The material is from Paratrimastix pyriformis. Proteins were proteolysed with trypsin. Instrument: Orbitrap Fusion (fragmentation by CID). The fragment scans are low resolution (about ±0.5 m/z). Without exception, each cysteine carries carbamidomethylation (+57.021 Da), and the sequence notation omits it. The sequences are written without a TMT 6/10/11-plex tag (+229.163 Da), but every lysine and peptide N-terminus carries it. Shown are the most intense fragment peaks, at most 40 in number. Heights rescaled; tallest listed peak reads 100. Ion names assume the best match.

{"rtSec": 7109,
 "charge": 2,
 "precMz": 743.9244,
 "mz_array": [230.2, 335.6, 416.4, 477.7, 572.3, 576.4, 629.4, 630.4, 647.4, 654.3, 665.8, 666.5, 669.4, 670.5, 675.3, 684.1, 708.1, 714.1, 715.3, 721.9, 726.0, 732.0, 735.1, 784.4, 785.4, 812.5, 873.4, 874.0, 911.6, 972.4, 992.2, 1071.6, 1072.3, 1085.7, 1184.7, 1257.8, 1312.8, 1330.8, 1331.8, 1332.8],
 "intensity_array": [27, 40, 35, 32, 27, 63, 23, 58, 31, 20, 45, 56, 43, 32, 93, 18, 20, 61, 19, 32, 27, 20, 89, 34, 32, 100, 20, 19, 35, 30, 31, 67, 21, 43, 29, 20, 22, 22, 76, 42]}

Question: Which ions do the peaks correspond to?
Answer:
  812.5 y7+
  911.6 y8+
  1071.6 y9+
  416.4 b1+
  576.4 b2+
  675.3 b3+
  873.4 b5+
  1085.7 b7+
  1184.7 b8+
  1312.8 b9+
  647.4 a3+
  735.1 prec-H2O++

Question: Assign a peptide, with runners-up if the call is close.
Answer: WCVPTVLVQR 99%

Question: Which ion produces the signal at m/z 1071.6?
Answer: m/z 1071.6: y9+, the last 9 residues (CVPTVLVQR), charge 1+.

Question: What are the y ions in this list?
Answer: y7, y8 and y9.

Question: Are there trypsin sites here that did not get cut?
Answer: Zero.